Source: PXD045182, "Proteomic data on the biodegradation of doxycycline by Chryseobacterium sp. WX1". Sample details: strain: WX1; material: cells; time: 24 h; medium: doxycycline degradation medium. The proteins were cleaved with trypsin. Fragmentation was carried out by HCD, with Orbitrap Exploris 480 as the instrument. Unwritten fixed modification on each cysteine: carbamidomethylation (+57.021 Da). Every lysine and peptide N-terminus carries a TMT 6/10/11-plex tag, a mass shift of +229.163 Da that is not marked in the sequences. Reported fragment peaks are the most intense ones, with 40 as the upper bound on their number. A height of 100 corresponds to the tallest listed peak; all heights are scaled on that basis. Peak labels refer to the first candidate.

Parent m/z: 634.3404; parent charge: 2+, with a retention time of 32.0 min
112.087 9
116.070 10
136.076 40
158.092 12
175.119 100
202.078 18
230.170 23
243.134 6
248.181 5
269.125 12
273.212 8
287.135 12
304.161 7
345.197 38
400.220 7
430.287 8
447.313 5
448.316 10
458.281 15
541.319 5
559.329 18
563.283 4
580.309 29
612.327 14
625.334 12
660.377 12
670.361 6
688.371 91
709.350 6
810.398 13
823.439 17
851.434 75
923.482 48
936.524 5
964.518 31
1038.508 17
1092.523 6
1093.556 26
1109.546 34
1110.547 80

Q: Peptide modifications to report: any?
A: No reportable modification.

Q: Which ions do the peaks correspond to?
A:
| m/z | ion |
|---|---|
| 112.087 | imm. R-NH3 |
| 136.076 | imm. Y |
| 158.092 | y1-NH3 |
| 175.119 | y1 |
| 230.170 | intact tag |
| 243.134 | LE internal |
| 287.135 | y2-NH3 |
| 304.161 | y2 |
| 345.197 | b1 |
| 400.220 | y3-NH3 |
| 430.287 | a2 |
| 458.281 | b2 |
| 541.319 | b3-H2O |
| 559.329 | b3 |
| 563.283 | y4-NH3 |
| 580.309 | y4 |
| 625.334 | precursor-H2O++ |
| 660.377 | a4 |
| 670.361 | b4-H2O |
| 688.371 | b4 |
| 709.350 | y5 |
| 810.398 | y6 |
| 823.439 | a5 |
| 851.434 | b5 |
| 923.482 | y7 |
| 936.524 | a6 |
| 964.518 | b6 |
| 1093.556 | b7 |

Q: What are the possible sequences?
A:
#1 DLTEYLER - 99%